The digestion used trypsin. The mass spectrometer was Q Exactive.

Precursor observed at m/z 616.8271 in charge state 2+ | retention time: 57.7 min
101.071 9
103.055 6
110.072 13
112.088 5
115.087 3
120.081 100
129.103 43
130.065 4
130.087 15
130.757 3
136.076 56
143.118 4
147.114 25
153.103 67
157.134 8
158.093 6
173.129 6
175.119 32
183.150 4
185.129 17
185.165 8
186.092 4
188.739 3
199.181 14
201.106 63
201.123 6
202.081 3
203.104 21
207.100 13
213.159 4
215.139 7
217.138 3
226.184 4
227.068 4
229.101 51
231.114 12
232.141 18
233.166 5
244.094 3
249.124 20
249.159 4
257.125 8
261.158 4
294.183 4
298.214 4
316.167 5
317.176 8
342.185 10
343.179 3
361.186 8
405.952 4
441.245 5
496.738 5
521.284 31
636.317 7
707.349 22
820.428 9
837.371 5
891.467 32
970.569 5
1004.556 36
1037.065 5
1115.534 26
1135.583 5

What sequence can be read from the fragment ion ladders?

Precursor at m/z 616.8271 and 2+, hence neutral mass 1231.640 Da.

Stepping through the y ions from the C-terminus, beginning from water plus a proton (19.018):
y1 175.119: +156.101 = R
y 521.284: +346.165 = a gap, not read here
y 636.317: +115.033 = D
y 707.349: +71.032 = A
y 820.428: +113.079 = L/I
y 891.467: +71.039 = A
y 1004.556: +113.089 = L/I
y 1135.583: +131.027 = M
Step from the final y ion to the whole peptide (MH+): 97.06 = P

The b ions, taken from the N-terminus, build up from a proton (1.007):
b2 229.101: +228.094 = a gap that may be D + L/I, or E + V, or M + P, or N + N (this step gives no order)
b3 342.185: +113.084 = L/I

These singly charged ions give only part of the sequence: PMLALAD[gap 346.165]R. I and L are not distinguished.

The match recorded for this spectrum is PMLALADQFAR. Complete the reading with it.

346.165 Da is QFA, whose residues add up to 346.164.
The whole peptide comes to 1231.638 Da, against 1231.640 measured.

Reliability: confident
Peaks accounted for:
immonium Q	101.071
immonium R-NH3	112.088
immonium F	120.081
int. LA-CO	157.134
y1-NH3	158.093
y1	175.119
int. LA	185.129
a2	201.106
b2	229.101
int. DQ	244.094
int. LAL	298.214
int. MLA	316.167
b3	342.185
y4	521.284
y5	636.317
y6	707.349
y7	820.428
y8	891.467
y9	1004.556
y10	1135.583